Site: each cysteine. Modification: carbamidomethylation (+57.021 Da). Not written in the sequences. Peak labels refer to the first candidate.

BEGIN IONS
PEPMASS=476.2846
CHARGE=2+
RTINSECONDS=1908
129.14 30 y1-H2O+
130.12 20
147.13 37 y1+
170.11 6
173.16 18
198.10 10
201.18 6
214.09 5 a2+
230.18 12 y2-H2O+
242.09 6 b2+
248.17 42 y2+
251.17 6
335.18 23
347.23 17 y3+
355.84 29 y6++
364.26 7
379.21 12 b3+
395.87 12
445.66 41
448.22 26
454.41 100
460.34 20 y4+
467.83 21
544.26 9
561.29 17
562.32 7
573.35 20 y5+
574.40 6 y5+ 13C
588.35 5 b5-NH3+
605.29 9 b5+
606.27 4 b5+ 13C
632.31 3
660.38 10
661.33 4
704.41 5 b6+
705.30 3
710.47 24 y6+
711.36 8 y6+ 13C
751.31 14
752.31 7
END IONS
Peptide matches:
  [+26.0157]-TNHIIVTK, 0.85
Mods: an acetaldehyde adduct on the N-terminus
Monoisotopic mass: 950.5549 Da
Explained intensity: 44%
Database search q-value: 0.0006
Order taken from the database: T1-N2

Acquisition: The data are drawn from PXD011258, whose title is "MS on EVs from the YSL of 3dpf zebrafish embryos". In terms of species, the sample is from Danio rerio. Enzymatic digestion was performed using trypsin. The mass spectrometer used was LTQ Orbitrap, with HCD as the fragmentation method. The fragment scans are low resolution (about ±0.5 m/z).